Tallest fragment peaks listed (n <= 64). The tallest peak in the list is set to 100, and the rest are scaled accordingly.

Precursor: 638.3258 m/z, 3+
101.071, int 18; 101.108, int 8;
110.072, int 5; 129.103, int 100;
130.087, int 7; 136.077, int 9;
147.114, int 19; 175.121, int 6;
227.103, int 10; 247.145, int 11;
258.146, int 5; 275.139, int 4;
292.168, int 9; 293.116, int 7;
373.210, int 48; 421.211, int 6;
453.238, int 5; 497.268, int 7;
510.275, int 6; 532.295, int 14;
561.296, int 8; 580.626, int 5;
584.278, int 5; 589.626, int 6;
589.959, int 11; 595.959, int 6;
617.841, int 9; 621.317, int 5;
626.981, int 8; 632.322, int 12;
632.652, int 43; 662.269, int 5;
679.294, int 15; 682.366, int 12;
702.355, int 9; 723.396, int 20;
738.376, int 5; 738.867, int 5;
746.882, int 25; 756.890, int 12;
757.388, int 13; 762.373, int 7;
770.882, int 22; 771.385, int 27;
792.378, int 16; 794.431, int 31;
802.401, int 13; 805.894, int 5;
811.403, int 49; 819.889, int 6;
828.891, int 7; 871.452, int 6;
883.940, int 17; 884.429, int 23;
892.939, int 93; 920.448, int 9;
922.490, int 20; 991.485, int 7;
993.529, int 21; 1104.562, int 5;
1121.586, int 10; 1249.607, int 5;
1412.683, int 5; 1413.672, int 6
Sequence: KYEEELQAQAGRHPEK
Estimated confidence: very high
Modifications: none; Error: +6.1 ppm; Source protein: Glycogen synthase (glgA, A0A8S0X0U8); Residues: 334-349; Protein's organism: Acididesulfobacillus acetoxydans; Precursor neutral mass: 1911.956 Da; Order taken from the database: G11-R12, P14-E15
Fragment assignments: 101.071 is imm(Q), 101.108 is a1, 110.072 is imm(H), 129.103 is y1-H2O, 130.087 is y1-NH3, 136.077 is imm(Y), 147.114 is y1, 227.103 is internal-PE, 258.146 is y2-H2O, 275.139 is b2-NH3, 292.168 is b2, 293.116 is internal-YE, 373.210 is y3, 421.211 is b3, 453.238 is y8-NH3++, 497.268 is y9++, 510.275 is y4, 561.296 is y10++, 617.841 is y11++, 632.322 is precursor-H2O+++, 632.652 is precursor-NH3+++, 662.269 is b5-NH3, 679.294 is b5, 682.366 is y12++, 702.355 is b12++, 723.396 is y6, 738.376 is y13-NH3++, 746.882 is y13++, 762.373 is b13-NH3++, 770.882 is b13++, 771.385 is b13++ iso1, 792.378 is b6, 794.431 is y7, 802.401 is y14-H2O++, 811.403 is y14++, 883.940 is b15++, 884.429 is y15-NH3++, 892.939 is y15++, 920.448 is b7, 922.490 is y8, 991.485 is b8, 993.529 is y9, 1104.562 is y10-NH3, 1121.586 is y10

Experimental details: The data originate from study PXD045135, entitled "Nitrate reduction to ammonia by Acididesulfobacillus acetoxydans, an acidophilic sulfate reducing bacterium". The specimen is from Acididesulfobacillus acetoxydans. Sample conditions: strain: DSM 29876; material: cells; medium: anoxic basal medium with glycerol and yeast extract; time: mid-exponential phase; treatment: nitrate as electron acceptor (20 mM nitrate). Digestion was done with trypsin. Instrument: Orbitrap Exploris 480, HCD.